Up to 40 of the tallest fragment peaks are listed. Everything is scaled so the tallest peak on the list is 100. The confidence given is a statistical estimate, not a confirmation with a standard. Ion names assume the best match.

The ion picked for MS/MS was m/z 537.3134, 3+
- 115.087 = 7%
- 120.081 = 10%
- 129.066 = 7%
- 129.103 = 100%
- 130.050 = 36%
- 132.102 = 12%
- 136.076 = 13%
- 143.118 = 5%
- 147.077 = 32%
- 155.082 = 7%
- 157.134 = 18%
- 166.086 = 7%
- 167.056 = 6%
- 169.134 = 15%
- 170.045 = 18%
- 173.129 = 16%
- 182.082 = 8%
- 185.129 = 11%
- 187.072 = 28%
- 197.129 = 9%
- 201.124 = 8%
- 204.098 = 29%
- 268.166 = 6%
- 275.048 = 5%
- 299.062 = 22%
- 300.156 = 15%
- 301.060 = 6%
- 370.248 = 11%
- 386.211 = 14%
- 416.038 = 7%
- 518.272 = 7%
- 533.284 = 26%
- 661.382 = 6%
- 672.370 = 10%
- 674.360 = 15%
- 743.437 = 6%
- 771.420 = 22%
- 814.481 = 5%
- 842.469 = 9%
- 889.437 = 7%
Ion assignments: y1 +Q 147.08, y2 +G 204.10, b2 +GA 129.07, b4 +KI 370.25, y1-NH3 130.05, y2-NH3 187.07, y3-NH3 300.16, internal-PVA 268.17
Potential peptides: {"GAKIKIKDGDPVALGQ": "85%"}
Modified residues: none
Chemical formula: C71H124N20O22
Theoretical neutral mass: 1608.9199 Da
Precursor mass error: -1.0 ppm
Matched intensity: 27%
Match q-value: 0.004
Neutral mass: 1608.918 Da
Specificity: one end was not made by the enzyme

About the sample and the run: Sampled organism(s): Nitrospira moscoviensis. Recorded for this sample: strain: M-1; genome: NZ_CP011801.1; material: cells; medium: NOB mineral salts medium with nitrite; setting: membrane bioreactor, steady state; extract: membrane protein fraction (DDM solubilised). Digestion enzyme: chymotrypsin. Data acquired on Q Exactive.